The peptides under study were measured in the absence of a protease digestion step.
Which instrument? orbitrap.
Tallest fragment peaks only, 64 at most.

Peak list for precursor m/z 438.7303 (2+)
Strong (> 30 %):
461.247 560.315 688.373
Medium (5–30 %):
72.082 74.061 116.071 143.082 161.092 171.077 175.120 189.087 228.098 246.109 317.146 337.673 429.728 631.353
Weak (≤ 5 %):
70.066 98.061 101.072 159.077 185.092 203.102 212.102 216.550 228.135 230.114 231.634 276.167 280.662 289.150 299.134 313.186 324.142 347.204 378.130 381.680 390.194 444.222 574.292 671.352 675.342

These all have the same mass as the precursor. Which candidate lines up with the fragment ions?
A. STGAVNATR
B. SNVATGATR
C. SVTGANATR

Candidate A, STGAVNATR. b and y ions that find a matching peak: 11 for A, 3 for B and 4 for C.

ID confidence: firm
What each peak is:
* 72.082 = immonium V
* 74.061 = immonium T
* 159.077 = int. TG
* 161.092 = a2
* 171.077 = b2-H2O
* 175.120 = y1
* 189.087 = b2
* 212.102 = int. TGA-H2O
* 228.098 = b3-H2O
* 228.135 = int. GAV
* 230.114 = int. TGA
* 246.109 = b3
* 276.167 = y2
* 280.662 = y5++
* 289.150 = a4
* 299.134 = b4-H2O
* 317.146 = b4
* 347.204 = y3
* 429.728 = parent-H2O++
* 444.222 = y4-NH3
* 461.247 = y4
* 560.315 = y5
* 631.353 = y6
* 671.352 = y7-NH3
* 688.373 = y7